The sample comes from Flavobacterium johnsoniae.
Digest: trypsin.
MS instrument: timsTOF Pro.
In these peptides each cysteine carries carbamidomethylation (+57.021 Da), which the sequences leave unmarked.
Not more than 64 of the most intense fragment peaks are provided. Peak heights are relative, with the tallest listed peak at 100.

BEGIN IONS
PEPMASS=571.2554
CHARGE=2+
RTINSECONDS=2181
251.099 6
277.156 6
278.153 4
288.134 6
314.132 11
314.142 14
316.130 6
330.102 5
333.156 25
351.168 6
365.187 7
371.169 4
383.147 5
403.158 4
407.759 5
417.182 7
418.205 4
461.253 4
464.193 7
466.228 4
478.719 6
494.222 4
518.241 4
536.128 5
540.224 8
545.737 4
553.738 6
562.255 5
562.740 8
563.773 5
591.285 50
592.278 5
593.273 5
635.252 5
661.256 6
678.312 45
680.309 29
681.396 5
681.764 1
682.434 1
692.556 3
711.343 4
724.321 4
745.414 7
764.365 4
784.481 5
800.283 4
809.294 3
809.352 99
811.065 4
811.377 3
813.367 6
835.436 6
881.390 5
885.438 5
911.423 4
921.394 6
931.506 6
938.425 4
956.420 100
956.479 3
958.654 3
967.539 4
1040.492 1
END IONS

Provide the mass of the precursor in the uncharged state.
Evaluating 2 × (m/z − 1.00728) gives 1140.496 Da.

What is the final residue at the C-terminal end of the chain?
K, lysine.

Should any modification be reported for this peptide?
Negative.

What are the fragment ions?
278.15: y2+, 314.13: int. SPE, 316.13: b3-NH3+, 333.16: b3+, 365.19: y3+, 464.19: b4+, 478.72: y8++, 494.22: y4+, 562.26: precursor-H2O++, 562.74: precursor-NH3++, 591.29: y5+, 678.31: y6+, 809.35: y7+, 938.43: y8-H2O+, 956.42: y8+

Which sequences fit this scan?
GQFMSPESMK
P(correct): 99%
Close rivals: none

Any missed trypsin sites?
The peptide contains none.

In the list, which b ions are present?
b3 and b4.